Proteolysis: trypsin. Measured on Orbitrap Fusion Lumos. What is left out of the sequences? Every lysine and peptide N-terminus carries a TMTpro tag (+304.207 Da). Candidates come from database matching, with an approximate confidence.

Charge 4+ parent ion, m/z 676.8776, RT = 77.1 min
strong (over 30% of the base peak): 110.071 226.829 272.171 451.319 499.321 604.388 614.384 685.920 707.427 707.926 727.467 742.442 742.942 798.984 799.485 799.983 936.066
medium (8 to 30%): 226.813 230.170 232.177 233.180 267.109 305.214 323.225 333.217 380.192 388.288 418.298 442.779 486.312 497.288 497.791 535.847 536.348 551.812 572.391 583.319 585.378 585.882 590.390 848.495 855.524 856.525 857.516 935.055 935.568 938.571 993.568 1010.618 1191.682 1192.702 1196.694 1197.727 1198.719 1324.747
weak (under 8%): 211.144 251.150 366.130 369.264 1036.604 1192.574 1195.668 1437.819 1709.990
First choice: M[Oxidation]KLPIYLDYSATTPVDPR
Match probability: 90%
Modifications: oxidation on M1; Intensity explained: 25%; Backbone bonds with an ion: 7 of 17; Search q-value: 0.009; Precursor neutral mass: 2703.481 Da
Marked peaks: 272.171: y2; 799.983: b8++; 499.321: b3++; 604.388: b5++; 685.920: b6++; 305.214: cleaved tag; 583.319: y5; 442.779: b2++; 366.130: int(DYS)